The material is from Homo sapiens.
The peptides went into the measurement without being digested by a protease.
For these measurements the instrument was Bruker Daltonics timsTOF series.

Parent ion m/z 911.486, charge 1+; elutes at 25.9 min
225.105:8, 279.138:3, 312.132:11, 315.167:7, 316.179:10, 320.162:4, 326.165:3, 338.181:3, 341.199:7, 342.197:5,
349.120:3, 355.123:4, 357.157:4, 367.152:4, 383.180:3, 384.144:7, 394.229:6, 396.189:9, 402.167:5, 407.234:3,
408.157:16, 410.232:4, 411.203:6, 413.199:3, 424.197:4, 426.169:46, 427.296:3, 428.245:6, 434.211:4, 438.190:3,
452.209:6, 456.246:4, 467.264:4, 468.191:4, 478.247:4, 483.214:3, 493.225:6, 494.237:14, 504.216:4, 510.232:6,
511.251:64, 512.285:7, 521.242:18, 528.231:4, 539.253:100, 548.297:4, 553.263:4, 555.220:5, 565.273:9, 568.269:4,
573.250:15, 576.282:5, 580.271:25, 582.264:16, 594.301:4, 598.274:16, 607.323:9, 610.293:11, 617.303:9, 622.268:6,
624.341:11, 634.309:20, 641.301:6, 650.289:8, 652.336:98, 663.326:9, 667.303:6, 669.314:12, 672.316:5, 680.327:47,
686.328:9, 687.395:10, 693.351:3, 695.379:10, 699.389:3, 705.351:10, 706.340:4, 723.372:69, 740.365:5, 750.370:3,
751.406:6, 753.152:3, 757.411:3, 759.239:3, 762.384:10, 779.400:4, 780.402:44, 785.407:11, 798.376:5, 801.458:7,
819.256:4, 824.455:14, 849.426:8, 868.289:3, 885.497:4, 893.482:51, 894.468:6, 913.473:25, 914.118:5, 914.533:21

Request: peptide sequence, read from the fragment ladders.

From precursor m/z 911.486 and charge 1+, the neutral mass comes to 910.479 Da.

b ions: N-terminus first, starting mass one proton (1.007):
b? 312.132: +311.125 = residues not identified by this step
b? 426.169: +114.037 = N
b? 539.253: +113.084 = L/I
b? 652.336: +113.083 = L/I
b? 723.372: +71.036 = A
b? 780.402: +57.030 = G
Subtract the last b ion from the whole peptide (MH+, less water): 113.07 = L/I

The steps fix <311.125>NLLAGL, where a mass stands for residues that they leave open. Any L could be I.

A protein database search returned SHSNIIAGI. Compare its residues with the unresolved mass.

311.125: SHS, 311.123 by calculation
Calculated mass 910.487 Da; observed 910.479 Da.

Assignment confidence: 99%
Annotated peaks: 687.395 = y7 | 824.455 = y8 | 312.132 = b3 | 426.169 = b4 | 539.253 = b5 | 652.336 = b6 | 723.372 = b7 | 780.402 = b8 | 408.157 = b4-H2O | 521.242 = b5-H2O | 706.340 = b7-NH3 | 762.384 = b8-H2O | 511.251 = a5 | 624.341 = a6 | 695.379 = a7 | 893.482 = prec-H2O | 894.468 = prec-NH3 | 315.167 = int(SNI) | 428.245 = int(SNII)
Apparently also in the isolation window: SHIGDAVVI/1 at m/z 910.49, with 338.181 = b3 | 510.232 = b5 | 680.327 = b7 | 779.400 = b8